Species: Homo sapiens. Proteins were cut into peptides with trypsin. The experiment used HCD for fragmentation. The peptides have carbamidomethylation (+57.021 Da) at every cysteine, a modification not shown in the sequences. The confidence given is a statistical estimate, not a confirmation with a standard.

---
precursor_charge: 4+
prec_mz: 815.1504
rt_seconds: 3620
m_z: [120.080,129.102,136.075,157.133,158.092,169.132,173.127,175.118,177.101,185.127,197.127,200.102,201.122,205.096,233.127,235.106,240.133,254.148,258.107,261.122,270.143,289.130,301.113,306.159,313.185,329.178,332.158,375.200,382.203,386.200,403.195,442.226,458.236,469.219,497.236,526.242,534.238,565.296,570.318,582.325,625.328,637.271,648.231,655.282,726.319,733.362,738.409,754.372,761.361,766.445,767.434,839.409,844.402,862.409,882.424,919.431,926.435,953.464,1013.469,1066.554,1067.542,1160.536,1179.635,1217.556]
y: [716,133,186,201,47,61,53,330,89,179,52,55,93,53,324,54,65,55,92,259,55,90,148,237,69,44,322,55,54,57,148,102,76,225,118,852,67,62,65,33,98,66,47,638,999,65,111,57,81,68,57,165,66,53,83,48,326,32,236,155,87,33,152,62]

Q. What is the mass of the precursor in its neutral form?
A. It comes to 3256.572 Da, via (m/z − 1.00728) × 4.

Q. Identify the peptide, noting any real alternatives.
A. LAQEKPVGQDIPYAAMGGLTGFSSLAEGYMR [99%]

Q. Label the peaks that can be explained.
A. 175.118 y1 +R | 306.159 y2 +M | 469.219 y3 +Y | 526.242 y4 +G | 655.282 y5 +E | 726.319 y6 +A | 839.409 y7 +L | 926.435 y8 +S | 1013.469 y9 +S | 1160.536 y10 +F | 1217.556 y11 +G | 185.127 b2 +LA | 313.185 b3 +Q | 442.226 b4 +E | 570.318 b5 +K | 766.445 b7 +PV | 1066.554 b10 +GQD | 1179.635 b11 +I | 158.092 y1-NH3 | 289.130 y2-NH3 | 637.271 y5-H2O | 157.133 a2 | 169.132 internal PV-CO | 173.127 internal SL-CO | 177.101 internal GF-CO | 197.127 internal PV | 200.102 internal AQ | 201.122 internal SL | 205.096 internal GF | 233.127 internal PY-CO | 235.106 internal YA | 254.148 internal PVG | 258.107 internal QE | 261.122 internal PY | 301.113 internal GQD | 329.178 internal GGLT | 332.158 internal PYA | 382.203 internal PVGQ | 386.200 internal QEK | 403.195 internal PYAA | 497.236 internal PVGQD | 534.238 internal PYAAM | 120.080 imm(F) | 136.075 imm(Y)

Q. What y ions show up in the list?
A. y1, y2, y3, y4, y5, y6, y7, y8, y9, y10 and y11.

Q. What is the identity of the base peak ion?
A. At m/z 726.319: y6, corresponding to the last 6 residues (AEGYMR), charge 1+.

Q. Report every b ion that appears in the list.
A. b2, b3, b4, b5, b7, b10 and b11.